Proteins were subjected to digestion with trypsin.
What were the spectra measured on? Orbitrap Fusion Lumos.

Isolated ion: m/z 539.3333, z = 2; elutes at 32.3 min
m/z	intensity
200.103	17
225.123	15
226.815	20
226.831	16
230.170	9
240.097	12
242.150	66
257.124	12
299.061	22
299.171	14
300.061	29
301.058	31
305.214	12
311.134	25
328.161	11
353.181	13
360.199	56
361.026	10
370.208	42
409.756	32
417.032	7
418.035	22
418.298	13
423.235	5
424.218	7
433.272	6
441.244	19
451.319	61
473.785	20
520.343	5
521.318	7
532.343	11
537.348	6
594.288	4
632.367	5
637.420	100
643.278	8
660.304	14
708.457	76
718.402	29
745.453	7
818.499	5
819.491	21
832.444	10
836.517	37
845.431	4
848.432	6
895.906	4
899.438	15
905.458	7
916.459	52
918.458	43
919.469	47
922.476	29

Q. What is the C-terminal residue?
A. Lysine (K)

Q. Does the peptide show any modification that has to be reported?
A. Yes, the following: a TMTpro tag on K7.

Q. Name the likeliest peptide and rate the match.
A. LQQAVSK[+304.2071] - high, 95%

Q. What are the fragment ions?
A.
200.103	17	internal-QA
225.123	15	b2-NH3+
226.815	20	unassigned
226.831	16	unassigned
230.170	9	unassigned
240.097	12	unassigned
242.150	66	b2+
257.124	12	internal-QQ
299.061	22	unassigned
299.171	14	internal-QAV
300.061	29	unassigned
301.058	31	unassigned
305.214	12	cleaved tag
311.134	25	unassigned
328.161	11	internal-QQA
353.181	13	b3-NH3+
360.199	56	unassigned
361.026	10	unassigned
370.208	42	b3+
409.756	32	y5-H2O++
417.032	7	unassigned
418.035	22	unassigned
418.298	13	unassigned
423.235	5	b4-H2O+
424.218	7	b4-NH3+
433.272	6	unassigned
441.244	19	b4+
451.319	61	y1+
473.785	20	y6-H2O++
520.343	5	y2-H2O+
521.318	7	unassigned
532.343	11	unassigned
537.348	6	unassigned
594.288	4	unassigned
632.367	5	unassigned
637.420	100	y3+
643.278	8	unassigned
660.304	14	unassigned
708.457	76	y4+
718.402	29	unassigned
745.453	7	unassigned
818.499	5	y5-H2O+
819.491	21	y5-NH3+
832.444	10	unassigned
836.517	37	y5+
845.431	4	unassigned
848.432	6	unassigned
895.906	4	unassigned
899.438	15	unassigned
905.458	7	unassigned
916.459	52	unassigned
918.458	43	unassigned
919.469	47	unassigned
922.476	29	unassigned